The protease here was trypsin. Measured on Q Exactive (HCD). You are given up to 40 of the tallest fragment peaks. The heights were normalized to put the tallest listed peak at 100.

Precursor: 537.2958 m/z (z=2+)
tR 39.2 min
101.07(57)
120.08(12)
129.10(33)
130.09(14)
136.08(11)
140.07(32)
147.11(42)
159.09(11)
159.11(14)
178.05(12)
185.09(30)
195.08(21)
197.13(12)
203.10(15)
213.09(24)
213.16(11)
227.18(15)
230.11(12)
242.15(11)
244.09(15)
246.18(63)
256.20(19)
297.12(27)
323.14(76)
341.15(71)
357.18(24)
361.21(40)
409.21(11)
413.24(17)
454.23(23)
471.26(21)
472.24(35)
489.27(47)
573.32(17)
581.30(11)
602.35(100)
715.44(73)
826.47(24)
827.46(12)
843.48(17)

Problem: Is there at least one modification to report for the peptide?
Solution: No.

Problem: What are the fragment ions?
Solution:
147.11: y1 +K
246.18: y2 +V
361.21: y3 +D
489.27: y4 +Q
602.35: y5 +L
715.44: y6 +L
472.24: b4
129.10: y1-H2O
130.09: y1-NH3
471.26: y4-H2O
826.47: y7-NH3
413.24: y7-H2O(2+)
213.09: b2-H2O
341.15: b3-H2O
454.23: b4-H2O
203.10: a2
227.18: int(LL)
230.11: int(TQ)
242.15: int(QL)
244.09: int(QD)
357.18: int(LQD)
101.07: imm(Q)

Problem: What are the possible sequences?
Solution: ETQLLQDVK
Chance of being right: 0.99

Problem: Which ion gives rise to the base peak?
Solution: m/z 602.35, ion y5, the last 5 residues (LQDVK), charge 1+.

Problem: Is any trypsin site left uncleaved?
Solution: Count: 0.

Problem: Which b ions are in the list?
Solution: b4.